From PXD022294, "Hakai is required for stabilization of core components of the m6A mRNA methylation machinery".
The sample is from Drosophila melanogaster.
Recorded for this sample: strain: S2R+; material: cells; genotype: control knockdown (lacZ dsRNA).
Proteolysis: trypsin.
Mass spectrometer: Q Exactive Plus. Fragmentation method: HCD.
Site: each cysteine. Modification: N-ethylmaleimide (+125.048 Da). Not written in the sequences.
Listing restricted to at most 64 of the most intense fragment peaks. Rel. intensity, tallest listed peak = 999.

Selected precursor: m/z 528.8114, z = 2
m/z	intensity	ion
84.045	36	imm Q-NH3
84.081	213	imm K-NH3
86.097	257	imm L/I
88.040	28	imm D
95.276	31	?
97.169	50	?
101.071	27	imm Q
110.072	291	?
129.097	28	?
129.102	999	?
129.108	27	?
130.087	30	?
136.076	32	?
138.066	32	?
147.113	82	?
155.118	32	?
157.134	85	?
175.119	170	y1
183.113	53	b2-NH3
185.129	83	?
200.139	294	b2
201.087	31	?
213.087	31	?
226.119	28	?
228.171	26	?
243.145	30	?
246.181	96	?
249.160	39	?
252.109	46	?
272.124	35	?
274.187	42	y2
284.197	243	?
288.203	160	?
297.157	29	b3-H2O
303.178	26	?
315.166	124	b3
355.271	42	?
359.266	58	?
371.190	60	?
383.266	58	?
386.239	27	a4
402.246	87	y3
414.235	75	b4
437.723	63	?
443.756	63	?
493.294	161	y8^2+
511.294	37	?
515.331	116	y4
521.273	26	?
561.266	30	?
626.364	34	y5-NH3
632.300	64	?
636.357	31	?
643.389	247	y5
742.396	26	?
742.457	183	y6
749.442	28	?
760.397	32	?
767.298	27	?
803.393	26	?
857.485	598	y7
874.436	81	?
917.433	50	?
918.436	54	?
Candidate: AKDVQLQVR
Confidence: secure
Alternative assignments: none in contention
Bonds covered: 8 of 8 | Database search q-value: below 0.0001 | Observed mass: 1055.608 Da | Order not fixed by the main ion series: none